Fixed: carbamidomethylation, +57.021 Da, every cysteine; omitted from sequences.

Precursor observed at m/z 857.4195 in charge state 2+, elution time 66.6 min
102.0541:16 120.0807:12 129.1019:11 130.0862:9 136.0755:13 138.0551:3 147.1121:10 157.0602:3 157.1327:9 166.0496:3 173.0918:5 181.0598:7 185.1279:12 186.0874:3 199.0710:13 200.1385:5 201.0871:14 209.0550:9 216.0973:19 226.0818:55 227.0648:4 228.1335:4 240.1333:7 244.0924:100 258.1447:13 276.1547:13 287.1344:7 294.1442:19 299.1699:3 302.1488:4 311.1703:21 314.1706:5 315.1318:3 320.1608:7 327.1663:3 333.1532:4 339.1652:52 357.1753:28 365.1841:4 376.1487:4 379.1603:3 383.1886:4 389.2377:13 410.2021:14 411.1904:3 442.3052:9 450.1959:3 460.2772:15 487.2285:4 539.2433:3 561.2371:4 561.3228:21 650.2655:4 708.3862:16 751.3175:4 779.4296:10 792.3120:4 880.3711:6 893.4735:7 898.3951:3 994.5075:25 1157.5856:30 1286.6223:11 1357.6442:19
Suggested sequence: ENLAEYTNAFTALEK (confident, 99%)
Theoretical neutral mass: 1712.8257 Da; Mass error: -0.7 ppm; Intensity explained: 82%; Backbone bonds with an ion: 13 of 14; Protein: Uncharacterized protein (HMPREF9195_01478, A0AA87NQQ0); Location: 429-443; Measured neutral mass: 1712.824 Da
Interpreted peaks:
102.0541: a1
120.0807: imm(F)
129.1019: y1-H2O
130.0862: y1-NH3
136.0755: imm(Y)
147.1121: y1
157.1327: internal-LA-CO
173.0918: internal-TA
185.1279: internal-LA
186.0874: internal-NA
200.1385: internal-NL-CO
201.0871: internal-AE
216.0973: a2
226.0818: b2-H2O
227.0648: b2-NH3
228.1335: internal-NL
244.0924: b2
258.1447: y2-H2O
276.1547: y2
287.1344: internal-TNA
299.1699: internal-NLA
302.1488: internal-AFT-H2O
314.1706: internal-LAE
320.1608: internal-AFT
333.1532: internal-NAF
339.1652: b3-H2O
357.1753: b3
379.1603: internal-YTN
389.2377: y3
410.2021: b4-H2O
411.1904: b4-NH3
450.1959: internal-YTNA
460.2772: y4
539.2433: b5-H2O
561.3228: y5
708.3862: y6
779.4296: y7
893.4735: y8
994.5075: y9
1157.5856: y10
1286.6223: y11
1357.6442: y12

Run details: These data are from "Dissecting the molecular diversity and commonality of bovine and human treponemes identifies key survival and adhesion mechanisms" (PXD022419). Sample conditions: material: cell pellet. Enzyme used for proteolysis: trypsin. Measurements were performed with Q Exactive as the instrument.